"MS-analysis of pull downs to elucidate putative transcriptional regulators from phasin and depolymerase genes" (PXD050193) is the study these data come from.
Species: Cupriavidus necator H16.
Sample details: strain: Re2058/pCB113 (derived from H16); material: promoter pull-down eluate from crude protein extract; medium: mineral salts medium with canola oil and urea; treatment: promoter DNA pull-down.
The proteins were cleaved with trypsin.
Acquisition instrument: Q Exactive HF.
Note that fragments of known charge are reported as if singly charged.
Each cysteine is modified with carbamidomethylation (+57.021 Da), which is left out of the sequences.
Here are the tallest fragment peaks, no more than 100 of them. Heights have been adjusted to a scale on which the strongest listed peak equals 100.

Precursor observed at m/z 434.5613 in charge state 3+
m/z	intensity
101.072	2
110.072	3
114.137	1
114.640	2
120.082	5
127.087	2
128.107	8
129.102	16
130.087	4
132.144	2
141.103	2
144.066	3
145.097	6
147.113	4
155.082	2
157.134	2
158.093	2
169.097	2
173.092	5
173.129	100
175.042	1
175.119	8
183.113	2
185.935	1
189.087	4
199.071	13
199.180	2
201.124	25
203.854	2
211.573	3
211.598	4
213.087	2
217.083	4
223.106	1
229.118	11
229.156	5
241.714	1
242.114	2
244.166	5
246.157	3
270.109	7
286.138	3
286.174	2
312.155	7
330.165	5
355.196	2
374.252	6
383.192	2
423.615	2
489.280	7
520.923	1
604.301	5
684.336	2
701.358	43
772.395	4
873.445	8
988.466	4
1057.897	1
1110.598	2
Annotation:
a2	173.129
y6	701.358
b2	201.124
internal DT-H2O	199.071
internal LD	229.118
y8	873.445
y1	175.119
y4	489.280
internal LDT-H2O	312.155
internal TA-CO	145.097
y3	374.252
internal LDT	330.165
internal TA	173.092
y5	604.301
internal DT-CO	189.087
internal DT	217.083
y7	772.395
y9	988.466
y2	246.157
internal PD	213.087
internal TA-H2O	155.082
y1-NH3	158.093
b2-H2O	183.113
internal AP	169.097
internal AP-CO	141.103
y6-NH3	684.336
Call: SLLDTAPDDKAR (high, 99%)
Modifications: none
Formula: C54H92N16O21
Calculated mass: 1300.6623 Da
Precursor error: -0.2 ppm
Backbone bonds with an ion: 10 of 11
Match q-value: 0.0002
From protein: Phosphoenolpyruvate carboxylase (ppc, Q0K7M4)
Location: 863-874
Residues whose order the peaks leave open: S1-L2